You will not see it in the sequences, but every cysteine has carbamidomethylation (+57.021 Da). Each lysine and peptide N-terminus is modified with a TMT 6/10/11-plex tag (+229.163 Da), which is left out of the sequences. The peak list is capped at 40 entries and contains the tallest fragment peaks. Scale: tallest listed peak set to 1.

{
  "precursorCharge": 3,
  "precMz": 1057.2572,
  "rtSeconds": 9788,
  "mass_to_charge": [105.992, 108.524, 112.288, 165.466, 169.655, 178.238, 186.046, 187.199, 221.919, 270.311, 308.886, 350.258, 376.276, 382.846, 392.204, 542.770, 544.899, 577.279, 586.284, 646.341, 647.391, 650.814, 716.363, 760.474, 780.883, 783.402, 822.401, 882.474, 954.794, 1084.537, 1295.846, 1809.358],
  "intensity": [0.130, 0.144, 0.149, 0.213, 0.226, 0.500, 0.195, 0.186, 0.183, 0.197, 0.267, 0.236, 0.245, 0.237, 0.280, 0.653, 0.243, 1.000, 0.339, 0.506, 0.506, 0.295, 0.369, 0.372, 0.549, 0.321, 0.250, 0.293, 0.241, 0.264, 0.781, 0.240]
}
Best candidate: AVMDHVSDSFLETNVPLLVLIEAAK, probable, 90%
Modifications: only the fixed ones
Elemental formula: C138[13C]8H239N31[15N]2O42S
Calculated monoisotopic mass: 3168.7510 Da
Precursor error: -0.4 ppm
Bonds covered: 11 of 24
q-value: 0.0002
From protein: Catenin alpha 1 (CTNNA1, A0ABI7ZCV9)
Residues: 407-431
Protein's organism: Felis catus
Fragment assignments:
577.28  b9-18^2
1295.85  y10
542.77  b8^2
780.88  b12^2
646.34  b4
647.39  y4
760.47  y5
716.36  b11^2
586.28  b9^2
783.40  b5
650.81  b10-18^2
882.47  b6
392.20  b5^2
1084.54  b8
822.40  b13-18^2
376.28  y1

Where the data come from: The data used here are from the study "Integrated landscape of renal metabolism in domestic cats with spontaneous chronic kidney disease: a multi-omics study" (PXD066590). Taxon: Felis catus. The sample: material: kidney medulla. The protease used was trypsin. Instrument: Orbitrap Fusion Lumos.